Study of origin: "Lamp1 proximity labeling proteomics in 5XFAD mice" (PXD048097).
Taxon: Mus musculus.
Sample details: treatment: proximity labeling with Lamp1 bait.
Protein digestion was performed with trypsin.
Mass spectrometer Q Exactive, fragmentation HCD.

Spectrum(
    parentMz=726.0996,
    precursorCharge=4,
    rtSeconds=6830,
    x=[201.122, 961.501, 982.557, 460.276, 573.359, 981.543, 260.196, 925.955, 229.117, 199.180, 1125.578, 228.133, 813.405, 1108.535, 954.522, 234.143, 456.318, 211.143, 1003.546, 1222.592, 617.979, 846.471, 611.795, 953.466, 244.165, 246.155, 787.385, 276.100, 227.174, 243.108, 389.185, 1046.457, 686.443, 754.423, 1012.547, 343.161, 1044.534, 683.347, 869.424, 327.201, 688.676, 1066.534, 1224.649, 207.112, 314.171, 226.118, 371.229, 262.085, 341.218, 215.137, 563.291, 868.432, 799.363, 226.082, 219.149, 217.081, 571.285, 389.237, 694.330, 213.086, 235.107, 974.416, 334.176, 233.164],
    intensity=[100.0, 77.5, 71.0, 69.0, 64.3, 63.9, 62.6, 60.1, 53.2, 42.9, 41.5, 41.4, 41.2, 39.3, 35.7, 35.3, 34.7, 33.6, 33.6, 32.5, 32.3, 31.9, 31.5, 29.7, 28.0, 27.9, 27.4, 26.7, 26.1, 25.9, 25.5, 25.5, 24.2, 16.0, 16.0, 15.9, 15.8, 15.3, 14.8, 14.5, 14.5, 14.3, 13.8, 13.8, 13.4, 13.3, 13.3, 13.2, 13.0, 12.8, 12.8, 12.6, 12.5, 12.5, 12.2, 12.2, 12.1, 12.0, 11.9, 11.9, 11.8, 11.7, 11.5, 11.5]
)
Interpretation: M[Oxidation]QLASFLEDPQYQDQHSLHTEVIR - 90%
Molecular formula: C126H193N35O42S; Precursor error: -2.4 ppm; Intensity explained: 13%; Order not fixed by the main ion series: M1-Q2, A4-F6, L7-D9, P10-Q11, Y12-H16, S17-L18, H19-R24
Explained peaks:
754.42  y6
954.52  y8
813.41  y13++
925.96  y15++
276.10  b2
389.19  b3
694.33  b6
974.42  b16++
868.43  y14-H2O++